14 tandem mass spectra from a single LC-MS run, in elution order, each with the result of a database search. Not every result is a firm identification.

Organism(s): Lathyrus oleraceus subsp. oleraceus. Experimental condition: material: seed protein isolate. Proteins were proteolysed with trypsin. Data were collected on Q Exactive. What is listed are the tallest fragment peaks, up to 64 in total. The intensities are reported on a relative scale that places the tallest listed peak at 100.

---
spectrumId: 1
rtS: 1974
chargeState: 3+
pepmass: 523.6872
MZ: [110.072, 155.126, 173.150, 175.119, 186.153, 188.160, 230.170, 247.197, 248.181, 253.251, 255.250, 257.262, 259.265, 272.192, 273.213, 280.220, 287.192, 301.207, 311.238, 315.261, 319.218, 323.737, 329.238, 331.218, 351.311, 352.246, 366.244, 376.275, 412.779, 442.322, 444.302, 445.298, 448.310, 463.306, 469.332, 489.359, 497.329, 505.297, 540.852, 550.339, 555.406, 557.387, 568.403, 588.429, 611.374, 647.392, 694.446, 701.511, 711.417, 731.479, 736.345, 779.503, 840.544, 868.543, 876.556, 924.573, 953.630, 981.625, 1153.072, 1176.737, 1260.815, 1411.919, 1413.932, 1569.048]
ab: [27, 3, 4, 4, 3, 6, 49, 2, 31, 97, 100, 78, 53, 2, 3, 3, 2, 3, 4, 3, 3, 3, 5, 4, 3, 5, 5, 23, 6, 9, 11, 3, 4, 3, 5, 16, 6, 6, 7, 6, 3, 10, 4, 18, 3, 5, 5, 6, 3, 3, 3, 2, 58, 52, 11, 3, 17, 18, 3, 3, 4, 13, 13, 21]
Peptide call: [+229.1629]-K[+229.1629]SGHIVIK[+229.1629]
Match confidence: 0.99
Explained peaks: 110.072 (H immonium) | 230.170 (tag ion) | 366.244 (b3(2+)) | 376.275 (y1) | 463.306 (internal HIVI) | 489.359 (y2) | 540.852 (b6(2+)) | 588.429 (y3) | 701.511 (y4) | 731.479 (b3) | 840.544 (a4) | 868.543 (b4) | 953.630 (a5) | 981.625 (b5) | 1569.048 (p)

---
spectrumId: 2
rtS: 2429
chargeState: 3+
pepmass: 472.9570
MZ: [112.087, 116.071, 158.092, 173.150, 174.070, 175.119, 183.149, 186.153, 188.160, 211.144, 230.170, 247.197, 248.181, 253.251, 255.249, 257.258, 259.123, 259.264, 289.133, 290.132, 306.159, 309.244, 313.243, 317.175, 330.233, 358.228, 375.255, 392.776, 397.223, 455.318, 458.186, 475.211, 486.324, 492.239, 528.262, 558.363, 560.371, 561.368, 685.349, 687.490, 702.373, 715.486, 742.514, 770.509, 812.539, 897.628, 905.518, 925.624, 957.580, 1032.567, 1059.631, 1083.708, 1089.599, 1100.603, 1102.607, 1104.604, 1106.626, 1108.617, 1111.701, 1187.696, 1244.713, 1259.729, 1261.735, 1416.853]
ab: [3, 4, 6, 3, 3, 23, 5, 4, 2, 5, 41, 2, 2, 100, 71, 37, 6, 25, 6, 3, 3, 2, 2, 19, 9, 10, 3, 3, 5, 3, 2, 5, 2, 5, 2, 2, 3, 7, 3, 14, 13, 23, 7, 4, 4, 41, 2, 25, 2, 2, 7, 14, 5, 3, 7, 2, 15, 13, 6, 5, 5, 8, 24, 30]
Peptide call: [+229.1629]-QK[+229.1629]PIWMR
Match confidence: 0.99
Explained peaks: 112.087 (R-NH3 immonium) | 158.092 (y1-NH3) | 175.119 (y1) | 230.170 (tag ion) | 289.133 (y2-NH3) | 306.159 (y2) | 330.233 (a1) | 358.228 (b1) | 397.223 (internal PIW) | 475.211 (y3-NH3) | 492.239 (y3) | 528.262 (internal PIWM) | 685.349 (y5-NH3) | 687.490 (a2) | 702.373 (y5) | 715.486 (b2) | 812.539 (b3) | 897.628 (a4) | 925.624 (b4) | 1059.631 (y6) | 1083.708 (a5) | 1111.701 (b5) | 1416.853 (p)

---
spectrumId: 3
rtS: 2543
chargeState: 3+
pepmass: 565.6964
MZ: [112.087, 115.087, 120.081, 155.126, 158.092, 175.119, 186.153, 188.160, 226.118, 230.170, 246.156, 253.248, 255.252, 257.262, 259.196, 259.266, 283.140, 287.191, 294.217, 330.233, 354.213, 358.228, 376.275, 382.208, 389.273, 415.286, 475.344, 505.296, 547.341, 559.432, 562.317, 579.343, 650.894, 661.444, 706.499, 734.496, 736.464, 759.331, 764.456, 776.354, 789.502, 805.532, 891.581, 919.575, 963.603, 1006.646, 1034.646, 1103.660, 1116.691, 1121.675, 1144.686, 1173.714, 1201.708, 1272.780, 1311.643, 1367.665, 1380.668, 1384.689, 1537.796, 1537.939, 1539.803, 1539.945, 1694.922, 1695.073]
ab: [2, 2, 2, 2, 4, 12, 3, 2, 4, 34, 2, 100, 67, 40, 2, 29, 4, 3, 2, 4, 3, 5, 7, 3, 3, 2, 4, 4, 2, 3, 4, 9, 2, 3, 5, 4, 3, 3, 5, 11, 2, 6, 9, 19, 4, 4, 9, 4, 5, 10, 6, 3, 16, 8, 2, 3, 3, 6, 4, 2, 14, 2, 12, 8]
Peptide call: [+229.1629]-K[+229.1629]FATGASVVK[+229.1629]
Match confidence: 0.90
Explained peaks: 120.081 (F immonium) | 230.170 (tag ion) | 294.217 (b1(2+)) | 358.228 (y5-NH3(2+)) | 376.275 (y1) | 475.344 (y2) | 559.432 (a1) | 661.444 (y4) | 706.499 (a2) | 734.496 (b2) | 789.502 (y6) | 805.532 (b3) | 963.603 (b5) | 1006.646 (a6) | 1034.646 (b6) | 1103.660 (b7-H2O) | 1121.675 (b7) | 1695.073 (p)

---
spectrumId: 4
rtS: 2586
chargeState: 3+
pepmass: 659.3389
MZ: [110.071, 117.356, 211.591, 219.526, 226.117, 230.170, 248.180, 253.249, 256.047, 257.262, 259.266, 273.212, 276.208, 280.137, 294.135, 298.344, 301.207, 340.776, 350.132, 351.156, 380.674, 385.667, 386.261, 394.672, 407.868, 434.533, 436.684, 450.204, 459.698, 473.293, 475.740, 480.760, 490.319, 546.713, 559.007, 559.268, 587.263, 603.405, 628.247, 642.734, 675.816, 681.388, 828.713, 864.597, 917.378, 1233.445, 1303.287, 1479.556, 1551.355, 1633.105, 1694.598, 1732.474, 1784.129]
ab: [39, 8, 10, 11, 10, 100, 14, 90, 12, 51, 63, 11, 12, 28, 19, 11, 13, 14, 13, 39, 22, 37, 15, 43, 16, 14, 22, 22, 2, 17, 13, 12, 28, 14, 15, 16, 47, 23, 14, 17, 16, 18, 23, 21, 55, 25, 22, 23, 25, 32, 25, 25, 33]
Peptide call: [+229.1629]-AC[+45.9877]HNSEVEEVIK[+229.1629]N
Match confidence: 0.90
Explained peaks: 110.071 (H immonium) | 230.170 (tag ion) | 273.212 (a1) | 294.135 (b3(2+)) | 301.207 (b1) | 351.156 (b4(2+)) | 385.667 (b5-H2O(2+)) | 394.672 (b5(2+)) | 450.204 (b2) | 473.293 (y2-NH3) | 490.319 (y2) | 559.268 (a3) | 587.263 (b3) | 603.405 (y3) | 917.378 (b6)

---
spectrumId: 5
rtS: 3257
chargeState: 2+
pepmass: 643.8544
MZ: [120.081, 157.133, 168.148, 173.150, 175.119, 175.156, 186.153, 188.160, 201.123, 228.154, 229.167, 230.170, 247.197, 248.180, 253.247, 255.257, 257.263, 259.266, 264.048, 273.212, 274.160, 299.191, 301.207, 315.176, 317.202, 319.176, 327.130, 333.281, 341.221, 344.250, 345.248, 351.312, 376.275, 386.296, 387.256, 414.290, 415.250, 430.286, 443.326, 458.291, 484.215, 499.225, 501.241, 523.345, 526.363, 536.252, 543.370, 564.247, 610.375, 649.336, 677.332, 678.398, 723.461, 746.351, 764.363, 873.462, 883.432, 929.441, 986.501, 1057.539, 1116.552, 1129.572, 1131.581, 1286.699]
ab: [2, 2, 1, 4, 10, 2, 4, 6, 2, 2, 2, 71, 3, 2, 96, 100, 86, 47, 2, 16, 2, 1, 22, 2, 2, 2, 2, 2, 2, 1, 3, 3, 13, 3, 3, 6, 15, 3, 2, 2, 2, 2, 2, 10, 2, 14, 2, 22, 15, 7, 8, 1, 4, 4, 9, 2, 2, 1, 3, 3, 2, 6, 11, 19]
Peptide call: [+229.1629]-ANC[+45.9877]ISFK[+229.1629]
Match confidence: 0.90
Explained peaks: 120.081 (F immonium) | 230.170 (tag ion) | 273.212 (a1) | 301.207 (b1) | 376.275 (y1) | 387.256 (a2) | 415.250 (b2) | 523.345 (y2) | 536.252 (a3) | 564.247 (b3) | 610.375 (y3) | 649.336 (a4) | 677.332 (b4) | 723.461 (y4) | 746.351 (b5-H2O) | 764.363 (b5) | 986.501 (y6) | 1286.699 (p)

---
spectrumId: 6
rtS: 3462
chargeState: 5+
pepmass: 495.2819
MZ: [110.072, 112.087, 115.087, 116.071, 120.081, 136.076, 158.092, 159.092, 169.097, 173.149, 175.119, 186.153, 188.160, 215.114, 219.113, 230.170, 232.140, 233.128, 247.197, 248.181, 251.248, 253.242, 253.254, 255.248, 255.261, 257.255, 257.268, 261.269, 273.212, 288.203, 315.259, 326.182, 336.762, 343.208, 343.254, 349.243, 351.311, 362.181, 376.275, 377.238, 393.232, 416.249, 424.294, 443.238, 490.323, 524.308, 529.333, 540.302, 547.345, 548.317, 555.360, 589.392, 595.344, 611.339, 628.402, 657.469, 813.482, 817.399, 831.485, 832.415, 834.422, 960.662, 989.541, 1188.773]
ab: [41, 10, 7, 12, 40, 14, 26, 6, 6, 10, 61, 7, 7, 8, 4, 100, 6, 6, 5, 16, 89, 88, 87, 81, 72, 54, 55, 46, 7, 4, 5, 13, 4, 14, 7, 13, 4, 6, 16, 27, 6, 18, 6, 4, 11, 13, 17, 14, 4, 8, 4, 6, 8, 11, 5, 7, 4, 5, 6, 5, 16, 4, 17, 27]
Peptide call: [+229.1629]-K[+229.1629]LFLLDHHDSIM[+15.9949]PYLR
Match confidence: 0.70
Next best: [+229.1629]-K[+229.1629]LFILDHHDSLM[+15.9949]PYLR, probability 0.15
Explained peaks under the best match: 110.072 (H immonium) | 112.087 (R-NH3 immonium) | 120.081 (F immonium) | 136.076 (Y immonium) | 158.092 (y1-NH3) | 175.119 (y1) | 230.170 (tag ion) | 288.203 (y2) | 424.294 (b3(2+)) | 548.317 (y4) | 960.662 (b4) | 1188.773 (b6)

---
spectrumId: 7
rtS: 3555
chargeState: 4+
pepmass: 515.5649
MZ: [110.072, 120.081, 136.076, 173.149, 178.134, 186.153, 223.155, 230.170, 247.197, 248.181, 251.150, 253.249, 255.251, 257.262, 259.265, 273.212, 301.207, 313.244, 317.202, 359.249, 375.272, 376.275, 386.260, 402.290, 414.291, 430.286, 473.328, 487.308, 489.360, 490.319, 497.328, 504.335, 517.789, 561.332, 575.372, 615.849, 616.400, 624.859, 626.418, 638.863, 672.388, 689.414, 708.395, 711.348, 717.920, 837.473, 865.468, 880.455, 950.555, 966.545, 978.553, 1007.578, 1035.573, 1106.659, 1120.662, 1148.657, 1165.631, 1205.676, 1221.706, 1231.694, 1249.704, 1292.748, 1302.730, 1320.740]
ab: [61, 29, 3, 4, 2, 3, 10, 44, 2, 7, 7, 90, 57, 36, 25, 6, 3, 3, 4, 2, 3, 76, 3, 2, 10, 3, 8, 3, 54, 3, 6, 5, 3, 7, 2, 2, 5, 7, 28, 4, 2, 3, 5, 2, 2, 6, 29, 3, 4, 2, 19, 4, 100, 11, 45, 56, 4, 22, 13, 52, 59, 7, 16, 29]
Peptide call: [+229.1629]-C[+45.9877]K[+229.1629]ELGITALHIK[+229.1629]
Match confidence: 0.90
Explained peaks: 110.072 (H immonium) | 223.155 (internal LH-CO) | 230.170 (tag ion) | 251.150 (internal LH) | 359.249 (y1-NH3) | 376.275 (y1) | 487.308 (internal K[+229.1629]E) | 489.360 (y2) | 626.418 (y3) | 837.473 (a3) | 865.468 (b3) | 950.555 (a4) | 978.553 (b4) | 1007.578 (a5) | 1035.573 (b5) | 1120.662 (a6) | 1148.657 (b6) | 1221.706 (a7) | 1231.694 (b7-H2O) | 1249.704 (b7) | 1292.748 (a8) | 1302.730 (b8-H2O) | 1320.740 (b8)

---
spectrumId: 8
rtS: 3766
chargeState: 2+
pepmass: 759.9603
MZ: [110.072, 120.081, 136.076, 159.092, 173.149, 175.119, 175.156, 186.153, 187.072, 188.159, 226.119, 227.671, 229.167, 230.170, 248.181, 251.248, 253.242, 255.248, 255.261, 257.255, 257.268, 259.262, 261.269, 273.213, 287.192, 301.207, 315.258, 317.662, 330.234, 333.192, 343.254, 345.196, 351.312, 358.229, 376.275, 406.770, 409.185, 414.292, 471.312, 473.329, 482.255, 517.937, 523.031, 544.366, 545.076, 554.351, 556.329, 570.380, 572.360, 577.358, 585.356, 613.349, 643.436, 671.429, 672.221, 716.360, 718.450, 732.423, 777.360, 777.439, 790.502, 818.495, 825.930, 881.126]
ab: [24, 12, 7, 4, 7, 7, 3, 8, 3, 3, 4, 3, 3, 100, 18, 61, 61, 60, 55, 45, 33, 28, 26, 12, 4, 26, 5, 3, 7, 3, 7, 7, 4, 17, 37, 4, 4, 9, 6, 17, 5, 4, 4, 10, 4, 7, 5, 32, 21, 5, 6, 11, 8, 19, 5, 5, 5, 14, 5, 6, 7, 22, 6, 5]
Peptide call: [+229.1629]-AIGTVFMPPK[+229.1629]
Match confidence: 0.99
Explained peaks: 120.081 (F immonium) | 230.170 (tag ion) | 273.213 (a1) | 301.207 (b1) | 376.275 (y1) | 414.292 (b2) | 471.312 (b3) | 473.329 (y2) | 544.366 (a4) | 554.351 (b4-H2O) | 570.380 (y3) | 572.360 (b4) | 643.436 (a5) | 671.429 (b5) | 790.502 (a6) | 818.495 (b6)

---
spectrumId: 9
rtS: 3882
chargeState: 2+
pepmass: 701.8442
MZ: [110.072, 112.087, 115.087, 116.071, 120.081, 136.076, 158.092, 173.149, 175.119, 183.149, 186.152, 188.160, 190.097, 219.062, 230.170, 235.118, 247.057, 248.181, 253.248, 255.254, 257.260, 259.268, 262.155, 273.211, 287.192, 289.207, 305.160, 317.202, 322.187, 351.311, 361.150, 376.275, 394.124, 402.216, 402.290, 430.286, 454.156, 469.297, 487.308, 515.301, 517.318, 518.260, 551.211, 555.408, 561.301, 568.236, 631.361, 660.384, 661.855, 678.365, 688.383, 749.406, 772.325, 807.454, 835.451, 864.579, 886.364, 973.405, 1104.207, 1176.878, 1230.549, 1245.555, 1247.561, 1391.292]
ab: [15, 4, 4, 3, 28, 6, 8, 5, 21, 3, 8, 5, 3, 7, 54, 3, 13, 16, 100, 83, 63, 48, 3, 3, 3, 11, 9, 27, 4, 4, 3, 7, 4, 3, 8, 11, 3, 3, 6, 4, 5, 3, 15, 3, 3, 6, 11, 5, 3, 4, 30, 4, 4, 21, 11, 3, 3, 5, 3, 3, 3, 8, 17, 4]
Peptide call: [+229.1629]-SISNGFPC[+45.9877]FR
Match confidence: 0.90
Explained peaks: 112.087 (R-NH3 immonium) | 120.081 (F immonium) | 158.092 (y1-NH3) | 175.119 (y1) | 230.170 (tag ion) | 289.207 (a1) | 305.160 (y2-NH3) | 317.202 (b1) | 322.187 (y2) | 394.124 (internal FPC[+45.9877]) | 402.290 (a2) | 430.286 (b2) | 454.156 (y3-NH3) | 517.318 (b3) | 551.211 (y4-NH3) | 568.236 (y4) | 631.361 (b4) | 660.384 (a5) | 688.383 (b5) | 772.325 (y6) | 807.454 (a6) | 835.451 (b6) | 886.364 (y7) | 973.405 (y8)

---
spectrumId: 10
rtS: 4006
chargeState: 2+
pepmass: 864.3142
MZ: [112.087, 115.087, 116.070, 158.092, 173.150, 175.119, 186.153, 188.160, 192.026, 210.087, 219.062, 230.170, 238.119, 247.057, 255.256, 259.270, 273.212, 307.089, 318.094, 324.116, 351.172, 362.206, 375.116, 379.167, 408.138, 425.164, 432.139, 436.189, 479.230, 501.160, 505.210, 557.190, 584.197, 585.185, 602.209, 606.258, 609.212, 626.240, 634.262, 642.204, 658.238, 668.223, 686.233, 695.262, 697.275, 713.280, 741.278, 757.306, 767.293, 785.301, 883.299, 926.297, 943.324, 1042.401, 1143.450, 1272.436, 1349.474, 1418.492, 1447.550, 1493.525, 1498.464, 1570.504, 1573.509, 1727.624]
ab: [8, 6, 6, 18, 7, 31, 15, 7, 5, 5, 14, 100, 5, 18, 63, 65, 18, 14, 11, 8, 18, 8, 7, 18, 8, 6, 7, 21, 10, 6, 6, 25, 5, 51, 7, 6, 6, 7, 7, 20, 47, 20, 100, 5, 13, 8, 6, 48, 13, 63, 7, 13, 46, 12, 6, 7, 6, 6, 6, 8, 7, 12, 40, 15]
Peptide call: [+229.1629]-C[+45.9877]GC[+45.9877]TVPC[+45.9877]AGGSTC[+45.9877]R
Match confidence: 0.90
Explained peaks: 112.087 (R-NH3 immonium) | 158.092 (y1-NH3) | 175.119 (y1) | 219.062 (internal PC[+45.9877]-CO) | 230.170 (tag ion) | 247.057 (internal PC[+45.9877]) | 307.089 (y2-NH3) | 318.094 (internal PC[+45.9877]A) | 324.116 (y2) | 351.172 (a1) | 375.116 (internal PC[+45.9877]AG) | 379.167 (b1) | 408.138 (y3-NH3) | 425.164 (y3) | 432.139 (internal PC[+45.9877]AGG) | 436.189 (b2) | 557.190 (a3) | 585.185 (b3) | 609.212 (y6-NH3) | 626.240 (y6) | 658.238 (a4) | 668.223 (b4-H2O) | 686.233 (b4) | 697.275 (y7) | 757.306 (a5) | 767.293 (b5-H2O) | 785.301 (b5) | 926.297 (y9-NH3) | 943.324 (y9) | 1042.401 (y10) | 1143.450 (y11) | 1727.624 (p)

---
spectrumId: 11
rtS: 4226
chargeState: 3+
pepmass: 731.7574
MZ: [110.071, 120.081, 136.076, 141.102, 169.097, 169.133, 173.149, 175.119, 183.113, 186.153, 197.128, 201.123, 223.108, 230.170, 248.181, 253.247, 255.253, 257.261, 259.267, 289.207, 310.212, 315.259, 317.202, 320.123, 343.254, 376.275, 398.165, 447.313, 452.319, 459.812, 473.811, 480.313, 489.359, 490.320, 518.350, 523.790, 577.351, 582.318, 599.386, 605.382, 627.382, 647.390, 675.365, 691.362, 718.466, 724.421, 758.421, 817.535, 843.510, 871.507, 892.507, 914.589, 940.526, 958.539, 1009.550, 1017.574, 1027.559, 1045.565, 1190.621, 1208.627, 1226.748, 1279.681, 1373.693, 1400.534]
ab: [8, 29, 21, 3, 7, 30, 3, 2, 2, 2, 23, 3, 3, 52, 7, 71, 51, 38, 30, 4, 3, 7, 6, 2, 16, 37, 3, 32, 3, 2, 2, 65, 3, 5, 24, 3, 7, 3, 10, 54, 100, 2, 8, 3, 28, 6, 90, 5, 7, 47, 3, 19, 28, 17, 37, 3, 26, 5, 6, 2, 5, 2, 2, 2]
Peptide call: [+229.1629]-IHFMLSSYAPVISAAK[+229.1629]
Match confidence: 0.99
Explained peaks: 110.071 (H immonium) | 120.081 (F immonium) | 136.076 (Y immonium) | 141.102 (internal AP-CO) | 169.097 (internal AP) | 169.133 (internal PV-CO) | 183.113 (internal LS-H2O) | 197.128 (internal PV) | 201.123 (internal LS) | 230.170 (tag ion) | 310.212 (internal PVI) | 315.259 (a1) | 343.254 (b1) | 376.275 (y1) | 447.313 (y2) | 452.319 (a2) | 480.313 (b2) | 518.350 (y3) | 599.386 (a3) | 605.382 (y4) | 627.382 (b3) | 718.466 (y5) | 758.421 (b4) | 817.535 (y6) | 843.510 (a5) | 871.507 (b5) | 914.589 (y7) | 940.526 (b6-H2O) | 958.539 (b6) | 1017.574 (a7) | 1027.559 (b7-H2O) | 1045.565 (b7) | 1190.621 (b8-H2O) | 1208.627 (b8) | 1279.681 (b9)

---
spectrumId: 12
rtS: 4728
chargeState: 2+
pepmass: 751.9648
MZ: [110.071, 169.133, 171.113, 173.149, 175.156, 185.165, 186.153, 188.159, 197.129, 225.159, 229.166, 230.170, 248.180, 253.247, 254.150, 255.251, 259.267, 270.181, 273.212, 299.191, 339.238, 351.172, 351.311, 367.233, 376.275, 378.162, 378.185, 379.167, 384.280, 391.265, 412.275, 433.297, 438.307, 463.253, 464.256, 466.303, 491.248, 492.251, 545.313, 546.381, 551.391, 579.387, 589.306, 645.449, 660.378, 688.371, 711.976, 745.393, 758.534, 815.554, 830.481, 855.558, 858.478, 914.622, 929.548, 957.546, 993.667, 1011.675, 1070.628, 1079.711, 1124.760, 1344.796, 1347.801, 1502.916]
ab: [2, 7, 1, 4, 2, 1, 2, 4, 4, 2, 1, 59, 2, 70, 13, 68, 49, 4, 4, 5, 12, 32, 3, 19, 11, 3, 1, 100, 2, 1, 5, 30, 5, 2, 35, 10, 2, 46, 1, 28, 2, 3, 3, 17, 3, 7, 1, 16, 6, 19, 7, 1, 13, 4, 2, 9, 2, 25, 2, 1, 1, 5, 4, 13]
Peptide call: [+229.1629]-C[+45.9877]IPVGLVIGK[+229.1629]
Match confidence: 0.90
Explained peaks: 169.133 (internal PV-CO) | 171.113 (internal GL) | 197.129 (internal PV) | 230.170 (tag ion) | 254.150 (internal PVG) | 270.181 (internal VGL) | 351.172 (a1) | 367.233 (internal IPVG) | 376.275 (y1) | 379.167 (b1) | 433.297 (y2) | 464.256 (a2) | 466.303 (internal PVGLV) | 492.251 (b2) | 546.381 (y3) | 579.387 (internal PVGLVI) | 589.306 (b3) | 645.449 (y4) | 660.378 (a4) | 688.371 (b4) | 745.393 (b5) | 758.534 (y5) | 815.554 (y6) | 830.481 (a6) | 858.478 (b6) | 914.622 (y7) | 929.548 (a7) | 957.546 (b7) | 1011.675 (y8) | 1070.628 (b8) | 1124.760 (y9) | 1502.916 (p)

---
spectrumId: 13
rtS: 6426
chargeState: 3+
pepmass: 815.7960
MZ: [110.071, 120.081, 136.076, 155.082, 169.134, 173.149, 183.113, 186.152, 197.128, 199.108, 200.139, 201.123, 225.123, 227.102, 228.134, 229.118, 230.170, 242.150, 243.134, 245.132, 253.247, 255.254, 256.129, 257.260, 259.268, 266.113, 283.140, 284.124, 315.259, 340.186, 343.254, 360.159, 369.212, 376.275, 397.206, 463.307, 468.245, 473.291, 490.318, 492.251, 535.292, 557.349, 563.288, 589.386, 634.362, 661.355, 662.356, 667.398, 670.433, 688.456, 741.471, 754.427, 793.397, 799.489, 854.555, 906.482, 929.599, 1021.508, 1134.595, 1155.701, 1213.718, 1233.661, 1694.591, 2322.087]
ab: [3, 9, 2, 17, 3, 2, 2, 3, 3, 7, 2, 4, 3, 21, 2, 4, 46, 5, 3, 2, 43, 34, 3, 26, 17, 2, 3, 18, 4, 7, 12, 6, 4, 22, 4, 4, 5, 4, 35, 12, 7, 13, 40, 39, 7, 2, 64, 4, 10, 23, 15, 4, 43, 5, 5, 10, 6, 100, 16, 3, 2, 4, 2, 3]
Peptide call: [+229.1629]-LC[+45.9877]AVMLDIVGPELQVVNK[+229.1629]
Match confidence: 0.90
Explained peaks: 155.082 (internal GP) | 199.108 (internal PE-CO) | 200.139 (internal QV-CO) | 201.123 (internal LD-CO) | 225.123 (internal EL-H2O) | 227.102 (internal PE) | 228.134 (internal QV) | 229.118 (internal LD) | 230.170 (tag ion) | 242.150 (internal LQ) | 243.134 (internal EL) | 245.132 (internal ML) | 266.113 (internal GPE-H2O) | 284.124 (internal GPE) | 315.259 (a1) | 340.186 (internal PEL) | 343.254 (b1) | 360.159 (internal MLD) | 376.275 (y1) | 397.206 (internal GPEL) | 468.245 (internal PELQ) | 473.291 (y2-NH3) | 490.318 (y2) | 492.251 (b2) | 535.292 (a3) | 563.288 (b3) | 589.386 (y3) | 634.362 (a4) | 662.356 (b4) | 688.456 (y4) | 793.397 (b5) | 799.489 (y5-NH3) | 906.482 (b6) | 929.599 (y6) | 1021.508 (b7) | 1134.595 (b8) | 1155.701 (y8) | 1233.661 (b9)

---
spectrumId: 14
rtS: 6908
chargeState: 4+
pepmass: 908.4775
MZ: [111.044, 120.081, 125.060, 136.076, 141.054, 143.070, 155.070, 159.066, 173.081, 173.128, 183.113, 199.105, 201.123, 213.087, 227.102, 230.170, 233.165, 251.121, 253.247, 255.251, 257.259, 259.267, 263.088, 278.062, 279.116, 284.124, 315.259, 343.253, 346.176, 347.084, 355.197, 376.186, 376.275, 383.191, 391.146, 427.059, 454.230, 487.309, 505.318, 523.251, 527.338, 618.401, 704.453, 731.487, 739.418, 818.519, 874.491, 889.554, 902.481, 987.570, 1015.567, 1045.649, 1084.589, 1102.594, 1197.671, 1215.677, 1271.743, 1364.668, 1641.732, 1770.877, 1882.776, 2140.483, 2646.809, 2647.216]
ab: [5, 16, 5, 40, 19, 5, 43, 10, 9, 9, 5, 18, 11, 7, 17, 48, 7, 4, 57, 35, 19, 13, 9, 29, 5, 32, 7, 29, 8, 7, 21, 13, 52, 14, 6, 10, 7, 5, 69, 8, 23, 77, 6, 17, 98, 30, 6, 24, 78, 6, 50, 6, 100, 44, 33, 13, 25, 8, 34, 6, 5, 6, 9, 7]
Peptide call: [+229.1629]-LPSPDYLSIC[+45.9877]QC[+45.9877]LMFLDVPEGVASILEK[+229.1629]
Match confidence: 0.90
Explained peaks: 120.081 (F immonium) | 136.076 (Y immonium) | 173.128 (internal LS-CO) | 183.113 (internal LS-H2O) | 201.123 (internal LS) | 213.087 (internal PD) | 227.102 (internal PE) | 230.170 (tag ion) | 251.121 (internal MF-CO) | 263.088 (internal IC[+45.9877]) | 278.062 (internal C[+45.9877]Q) | 279.116 (internal MF) | 284.124 (internal PEG) | 315.259 (a1) | 343.253 (b1) | 376.186 (internal FLD) | 376.275 (y1) | 383.191 (internal VPEG) | 391.146 (internal IC[+45.9877]Q) | 427.059 (internal C[+45.9877]QC[+45.9877]) | 454.230 (internal PEGVA) | 487.309 (y2-H2O) | 505.318 (y2) | 527.338 (b3) | 618.401 (y3) | 731.487 (y4) | 739.418 (b5) | 818.519 (y5) | 874.491 (a6) | 889.554 (y6) | 902.481 (b6) | 987.570 (a7) | 1015.567 (b7) | 1045.649 (y8) | 1084.589 (b8-H2O) | 1102.594 (b8) | 1197.671 (b9-H2O) | 1215.677 (b9) | 1271.743 (y10) | 1364.668 (b10) | 1641.732 (b12)